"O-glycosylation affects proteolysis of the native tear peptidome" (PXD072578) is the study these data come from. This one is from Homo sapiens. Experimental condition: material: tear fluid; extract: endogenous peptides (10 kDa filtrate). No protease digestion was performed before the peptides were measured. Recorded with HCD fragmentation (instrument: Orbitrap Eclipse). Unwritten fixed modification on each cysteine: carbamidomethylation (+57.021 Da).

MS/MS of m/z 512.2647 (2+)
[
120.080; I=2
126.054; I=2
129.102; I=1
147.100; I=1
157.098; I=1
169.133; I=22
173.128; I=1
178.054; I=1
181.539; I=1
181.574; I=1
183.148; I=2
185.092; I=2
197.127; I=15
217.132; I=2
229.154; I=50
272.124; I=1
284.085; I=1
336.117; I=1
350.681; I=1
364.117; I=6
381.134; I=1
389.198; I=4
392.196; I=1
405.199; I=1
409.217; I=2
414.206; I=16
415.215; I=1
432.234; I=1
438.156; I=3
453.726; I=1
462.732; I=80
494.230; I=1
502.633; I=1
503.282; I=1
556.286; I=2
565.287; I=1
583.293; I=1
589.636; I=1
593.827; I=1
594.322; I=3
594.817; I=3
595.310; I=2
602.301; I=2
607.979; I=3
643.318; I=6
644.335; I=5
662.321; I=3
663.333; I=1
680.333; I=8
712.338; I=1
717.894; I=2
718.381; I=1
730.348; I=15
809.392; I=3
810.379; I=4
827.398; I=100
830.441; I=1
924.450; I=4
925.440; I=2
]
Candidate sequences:
- VPPSSFSRF (very high)
Modifications: none
Formula: C48H70N12O13
Calculated monoisotopic mass: 1022.5185 Da
Error: -3.6 ppm
Intensity explained: 70%
Backbone bonds with an ion: 6 of 8
Protein match: Opiorphin prepropeptide (OPRPN, Q99935)
Protein's organism: Homo sapiens
Measured neutral mass: 1022.515 Da
Residues whose order the peaks leave open: S7-F9
Peaks accounted for:
[
120.080; I=2 "imm F"
126.054; I=2 "?"
129.102; I=1 "?"
147.100; I=1 "?"
157.098; I=1 "internal PS-CO"
169.133; I=22 "a2"
173.128; I=1 "?"
178.054; I=1 "?"
181.539; I=1 "?"
181.574; I=1 "?"
183.148; I=2 "?"
185.092; I=2 "internal PS"
197.127; I=15 "b2"
217.132; I=2 "?"
229.154; I=50 "?"
272.124; I=1 "internal PSS"
284.085; I=1 "?"
336.117; I=1 "?"
350.681; I=1 "?"
364.117; I=6 "?"
381.134; I=1 "?"
389.198; I=4 "?"
392.196; I=1 "y3-NH3"
405.199; I=1 "y7-H2O^2"
409.217; I=2 "y3"
414.206; I=16 "y7^2"
415.215; I=1 "?"
432.234; I=1 "?"
438.156; I=3 "?"
453.726; I=1 "y8-H2O^2"
462.732; I=80 "y8^2"
494.230; I=1 "?"
502.633; I=1 "?"
503.282; I=1 "?"
556.286; I=2 "y4"
565.287; I=1 "?"
583.293; I=1 "?"
589.636; I=1 "?"
593.827; I=1 "?"
594.322; I=3 "?"
594.817; I=3 "?"
595.310; I=2 "?"
602.301; I=2 "?"
607.979; I=3 "?"
643.318; I=6 "y5"
644.335; I=5 "?"
662.321; I=3 "internal PSSFSR"
663.333; I=1 "?"
680.333; I=8 "?"
712.338; I=1 "y6-H2O"
717.894; I=2 "?"
718.381; I=1 "?"
730.348; I=15 "y6"
809.392; I=3 "y7-H2O"
810.379; I=4 "y7-NH3"
827.398; I=100 "y7"
830.441; I=1 "?"
924.450; I=4 "y8"
925.440; I=2 "?"
]